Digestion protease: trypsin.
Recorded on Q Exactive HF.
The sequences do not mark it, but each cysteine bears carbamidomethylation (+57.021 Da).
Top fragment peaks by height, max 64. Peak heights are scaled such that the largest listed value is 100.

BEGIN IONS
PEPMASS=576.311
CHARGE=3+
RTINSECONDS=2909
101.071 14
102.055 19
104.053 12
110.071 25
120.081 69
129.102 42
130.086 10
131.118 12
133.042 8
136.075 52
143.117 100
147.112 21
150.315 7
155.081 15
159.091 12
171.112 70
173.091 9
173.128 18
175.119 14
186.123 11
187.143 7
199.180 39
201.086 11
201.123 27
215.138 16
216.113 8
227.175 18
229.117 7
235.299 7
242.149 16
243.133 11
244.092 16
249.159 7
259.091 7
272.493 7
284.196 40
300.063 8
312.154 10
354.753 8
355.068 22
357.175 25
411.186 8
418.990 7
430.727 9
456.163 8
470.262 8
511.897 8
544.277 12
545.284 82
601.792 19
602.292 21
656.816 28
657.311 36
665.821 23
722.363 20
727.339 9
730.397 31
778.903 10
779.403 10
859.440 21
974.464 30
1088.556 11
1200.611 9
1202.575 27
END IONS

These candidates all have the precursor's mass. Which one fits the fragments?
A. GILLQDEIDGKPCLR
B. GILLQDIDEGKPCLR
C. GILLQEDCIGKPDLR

The answer is B.

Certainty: 0.99
Identified fragments: 175.119 (y1), 545.284 (y4), 730.397 (y6), 859.440 (y7), 974.464 (y8), 544.277 (y9^2), 1202.575 (y10), 601.792 (y10^2), 665.821 (y11^2), 722.363 (y12^2), 778.903 (y13^2), 171.112 (b2), 284.196 (b3), 656.816 (y11-18^2), 657.311 (y11-17^2), 143.117 (a2), 186.123 (int. GK), 199.180 (int. IL-28), 201.123 (int. DI-28), 227.175 (int. IL), 229.117 (int. DI), 242.149 (int. LQ), 244.092 (int. QD), 357.175 (int. LQD), 470.262 (int. LLQD), 101.071 (immonium Q), 102.055 (immonium E), 133.042 (immonium C(cam)), 602.292 (y10^2 isotope), 779.403 (y13^2 isotope)